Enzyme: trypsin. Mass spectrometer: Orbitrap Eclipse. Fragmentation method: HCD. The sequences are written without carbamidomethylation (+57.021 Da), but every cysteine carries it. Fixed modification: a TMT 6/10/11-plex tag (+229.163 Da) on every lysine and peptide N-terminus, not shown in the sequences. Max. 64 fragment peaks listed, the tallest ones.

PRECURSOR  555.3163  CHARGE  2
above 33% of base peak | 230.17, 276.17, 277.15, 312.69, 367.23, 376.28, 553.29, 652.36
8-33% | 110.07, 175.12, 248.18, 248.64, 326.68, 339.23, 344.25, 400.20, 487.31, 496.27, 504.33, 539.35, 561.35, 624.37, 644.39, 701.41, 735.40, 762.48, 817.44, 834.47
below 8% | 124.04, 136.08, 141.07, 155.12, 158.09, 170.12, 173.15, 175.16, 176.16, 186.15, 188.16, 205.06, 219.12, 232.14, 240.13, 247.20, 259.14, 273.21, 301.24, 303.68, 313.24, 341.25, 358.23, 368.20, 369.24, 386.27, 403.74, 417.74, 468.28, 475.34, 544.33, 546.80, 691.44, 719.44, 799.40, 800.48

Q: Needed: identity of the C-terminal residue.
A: R = arginine.

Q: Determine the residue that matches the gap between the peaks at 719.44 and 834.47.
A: Observed difference: 115.03. Matching residue: aspartate (D). Residue mass: 115.03.

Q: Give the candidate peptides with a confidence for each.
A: RLGYDTR
ID confidence: 0.90

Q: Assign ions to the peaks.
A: 136.08 is immonium Y, 158.09 is y_1-NH3, 175.12 is y_1, 230.17 is tag ion, 259.14 is y_2-NH3, 276.17 is y_2, 386.27 is b_1, 417.74 is b_5 2+, 539.35 is b_3-NH3, 546.80 is prec-NH3 2+, 691.44 is a_4, 719.44 is b_4, 817.44 is b_5-NH3, 834.47 is b_5

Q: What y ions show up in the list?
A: y1 and y2.